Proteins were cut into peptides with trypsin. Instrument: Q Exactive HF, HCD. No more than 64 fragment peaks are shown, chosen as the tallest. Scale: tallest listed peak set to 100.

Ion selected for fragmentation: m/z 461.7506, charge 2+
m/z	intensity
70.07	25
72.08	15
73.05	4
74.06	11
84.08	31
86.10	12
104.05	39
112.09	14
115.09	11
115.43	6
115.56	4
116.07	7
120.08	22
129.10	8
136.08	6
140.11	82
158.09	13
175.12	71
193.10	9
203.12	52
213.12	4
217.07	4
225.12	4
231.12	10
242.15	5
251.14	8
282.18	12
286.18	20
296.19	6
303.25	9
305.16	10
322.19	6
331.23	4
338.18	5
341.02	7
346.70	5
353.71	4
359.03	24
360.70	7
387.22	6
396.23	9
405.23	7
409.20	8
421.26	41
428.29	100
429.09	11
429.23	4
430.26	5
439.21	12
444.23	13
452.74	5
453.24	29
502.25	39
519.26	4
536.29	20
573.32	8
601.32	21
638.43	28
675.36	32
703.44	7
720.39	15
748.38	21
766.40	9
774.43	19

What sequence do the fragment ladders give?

Precursor neutral mass is 921.487 Da (m/z 461.7506, charge state 2+).

Series: y; read from: C-terminus; start: water plus a proton (19.018):
y1 175.12: +156.10 = R
y2 322.19: +147.07 = F
y3 421.26: +99.07 = V
y4 536.29: +115.03 = D
Mass difference, last y ion to MH+: 386.20 = residues not identified by this step

The b ladder begins at 1.007 (a proton) and is read from the N-terminus:
b2 231.12: +230.11 = possibly M + V (order not shown)
b3 387.22: +156.10 = R
b4 502.25: +115.03 = D
b5 601.32: +99.07 = V
b6 748.38: +147.06 = F
Going from the last b ion to the whole peptide (MH+ minus water): 156.10 = R

Sequence with mass gaps: [230.11 Da]RDVFR.

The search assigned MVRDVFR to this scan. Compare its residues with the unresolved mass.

The gap of 230.11 is MV, calculated 230.109.
Calculated mass 921.485 Da; observed 921.487 Da.

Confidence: 0.99
Assigned peaks:
- 175.12: y1
- 203.12: a2
- 421.26: y3
- 104.05: imm. M
- 502.25: b4
- 675.36: y5-NH3
- 453.24: precursor-NH3++
- 120.08: imm. F
- 748.38: b6
- 601.32: b5
- 536.29: y4
- 774.43: y6-NH3
- 720.39: a6
- 72.08: imm. V
- 112.09: imm. R-NH3
- 158.09: y1-NH3
- 231.12: b2
- 305.16: y2-NH3
- 396.23: y6++
- 573.32: a5
- 387.22: b3
- 322.19: y2
- 452.74: precursor-H2O++
- 346.70: y5++
- 338.18: y5-NH3++
- 519.26: y4-NH3